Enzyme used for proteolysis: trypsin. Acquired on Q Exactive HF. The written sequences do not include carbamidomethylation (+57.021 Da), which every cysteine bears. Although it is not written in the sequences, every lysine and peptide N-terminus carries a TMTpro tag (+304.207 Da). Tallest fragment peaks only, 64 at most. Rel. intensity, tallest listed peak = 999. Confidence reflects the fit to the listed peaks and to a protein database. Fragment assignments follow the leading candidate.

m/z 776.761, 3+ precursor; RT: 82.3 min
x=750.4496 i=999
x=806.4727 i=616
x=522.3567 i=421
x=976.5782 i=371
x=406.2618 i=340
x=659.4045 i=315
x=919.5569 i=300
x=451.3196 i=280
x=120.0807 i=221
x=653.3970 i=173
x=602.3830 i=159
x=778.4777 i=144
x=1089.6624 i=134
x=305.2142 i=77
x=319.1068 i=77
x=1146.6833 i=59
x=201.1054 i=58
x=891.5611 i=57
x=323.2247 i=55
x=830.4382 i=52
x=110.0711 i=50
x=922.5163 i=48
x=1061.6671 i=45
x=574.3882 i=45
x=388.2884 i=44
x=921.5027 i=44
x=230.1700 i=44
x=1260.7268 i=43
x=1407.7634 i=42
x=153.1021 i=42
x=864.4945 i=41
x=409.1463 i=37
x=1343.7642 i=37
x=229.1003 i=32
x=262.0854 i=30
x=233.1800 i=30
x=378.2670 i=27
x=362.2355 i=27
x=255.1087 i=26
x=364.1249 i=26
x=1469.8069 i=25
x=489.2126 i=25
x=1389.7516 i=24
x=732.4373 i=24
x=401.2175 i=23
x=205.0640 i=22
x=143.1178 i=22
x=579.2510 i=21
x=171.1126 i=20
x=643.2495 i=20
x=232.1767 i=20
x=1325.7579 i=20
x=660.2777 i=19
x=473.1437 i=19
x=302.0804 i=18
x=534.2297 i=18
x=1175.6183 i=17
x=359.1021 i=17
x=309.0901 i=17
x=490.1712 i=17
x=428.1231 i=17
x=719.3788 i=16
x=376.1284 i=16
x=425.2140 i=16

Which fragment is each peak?
  451.3196 y1
  522.3567 y2
  653.3970 y3
  750.4496 y4
  864.4945 y5
  406.2618 b1
  602.3830 b3
  659.4045 b4
  806.4727 b5
  919.5569 b6
  976.5782 b7
  1089.6624 b8
  1146.6833 b9
  1260.7268 b10
  1407.7634 b11
  732.4373 y4-18
  1175.6183 y9-64
  1343.7642 b11-64
  1389.7516 b11-18
  378.2670 a1
  574.3882 a3
  778.4777 a5
  891.5611 a6
  1061.6671 a8
  143.1178 internal IG-28
  171.1126 internal IG
  201.1054 internal PM-28
  205.0640 internal M[Oxidation]G
  229.1003 internal PM
  262.0854 internal NM[Oxidation]
  319.1068 internal GNM[Oxidation]
  376.1284 internal GNM[Oxidation]G
  401.2175 internal PVGF
  120.0807 imm(F)
  305.2142 tag ion

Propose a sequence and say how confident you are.
TPVGFIGLGNM[Oxidation]GNPMAK 0.99